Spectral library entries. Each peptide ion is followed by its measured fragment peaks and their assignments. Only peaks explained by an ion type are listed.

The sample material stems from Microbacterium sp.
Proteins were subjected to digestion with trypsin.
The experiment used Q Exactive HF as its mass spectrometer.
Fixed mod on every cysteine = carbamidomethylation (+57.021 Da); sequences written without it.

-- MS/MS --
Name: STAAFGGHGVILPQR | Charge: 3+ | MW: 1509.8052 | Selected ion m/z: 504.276
M/Z          INTENSITY    assignment
110.072      45           imm. H
112.088      4            imm. R-NH3
115.087      15           AA-CO internal
120.081      52           imm. F
143.082      74           AA internal
145.097      16           TA-CO internal
155.082      5            TA-H2O internal
161.092      65           a2+
167.094      3            GH-CO internal
171.077      100          b2-H2O+
173.093      12           TA internal
175.119      41           y1+
189.087      46           b2+
195.088      14           GH internal
226.120      5            PQ internal
242.114      43           b3-H2O+
252.111      11           GGH internal
260.125      12           b3+
294.156      3            HGV internal
303.177      3            y2+
309.133      3            GGHG internal
331.161      3            b4+
383.204      17           y3-NH3+
399.179      3            FGGH internal
400.231      67           y3+
513.320      28           y4+
626.400      48           y5+
725.471      21           y6+
782.490      82           y7+
919.550      13           y8+
976.573      9            y9+
1033.593     18           y10+
Probability: 99%